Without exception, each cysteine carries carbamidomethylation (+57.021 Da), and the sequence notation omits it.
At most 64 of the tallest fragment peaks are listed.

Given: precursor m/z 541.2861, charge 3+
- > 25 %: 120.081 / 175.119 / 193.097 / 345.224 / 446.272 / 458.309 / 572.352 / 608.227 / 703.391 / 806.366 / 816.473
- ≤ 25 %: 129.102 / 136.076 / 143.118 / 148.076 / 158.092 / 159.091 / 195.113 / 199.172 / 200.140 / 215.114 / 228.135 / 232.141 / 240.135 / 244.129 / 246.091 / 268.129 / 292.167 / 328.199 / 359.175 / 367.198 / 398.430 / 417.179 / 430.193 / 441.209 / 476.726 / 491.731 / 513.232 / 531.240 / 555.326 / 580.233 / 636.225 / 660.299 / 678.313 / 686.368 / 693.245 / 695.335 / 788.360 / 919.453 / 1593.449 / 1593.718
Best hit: KDGETFQLMNLLGR (0.99)
Modified residues: none | Intensity explained: 61% | Protein: RCG31965 (Mup5, A6KDY3) | Protein positions: 128-141 | Protein's organism: Rattus norvegicus | Precursor neutral mass: 1620.836 Da
Ion assignments: 120.081 immonium F; 158.092 y1-NH3; 175.119 y1; 200.140 internal NL-CO; 215.114 y2-NH3; 228.135 internal NL; 232.141 y2; 244.129 b2; 246.091 internal MN; 328.199 y3-NH3; 345.224 y3; 359.175 internal LMN; 430.193 b4; 458.309 y4; 513.232 b5-H2O; 531.240 b5; 555.326 y5-NH3; 572.352 y5; 660.299 b6-H2O; 678.313 b6; 686.368 y6-NH3; 703.391 y6; 788.360 b7-H2O; 806.366 b7; 816.473 y7; 919.453 b8

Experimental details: The specimen is from Rattus norvegicus. Sample conditions: method: nanoLC-MS/MS, data-dependent acquisition, label-free. Protein digestion was performed with trypsin.